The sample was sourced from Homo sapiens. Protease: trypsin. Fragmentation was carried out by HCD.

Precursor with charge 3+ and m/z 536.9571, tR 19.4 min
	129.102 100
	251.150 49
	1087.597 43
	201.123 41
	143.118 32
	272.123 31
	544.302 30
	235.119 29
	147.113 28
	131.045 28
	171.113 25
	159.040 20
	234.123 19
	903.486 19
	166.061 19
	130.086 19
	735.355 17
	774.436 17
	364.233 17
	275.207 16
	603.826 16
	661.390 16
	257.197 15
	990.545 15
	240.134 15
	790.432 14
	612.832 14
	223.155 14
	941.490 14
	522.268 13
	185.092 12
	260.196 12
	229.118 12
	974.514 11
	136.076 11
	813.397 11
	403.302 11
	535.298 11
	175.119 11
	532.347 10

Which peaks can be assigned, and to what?
147.113: y1, 275.207: y2, 403.302: y3, 532.347: y4, 661.390: y5, 790.432: y6, 990.545: y8, 1087.597: y9, 544.302: y9++, 612.832: y10++, 159.040: b1, 272.123: b2, 522.268: b4, 129.102: y1-H2O, 130.086: y1-NH3, 257.197: y2-H2O, 535.298: y9-H2O++, 603.826: y10-H2O++, 131.045: a1, 364.233: internal-LLH

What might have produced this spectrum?
(carb)-DLLHPSLEEEKKK
Probability: 0.99

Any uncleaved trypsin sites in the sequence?
2 missed: after K11 and K12.

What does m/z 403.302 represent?
The peak at m/z 403.302 belongs to y3, i.e. the last 3 residues (KKK), charge 1+.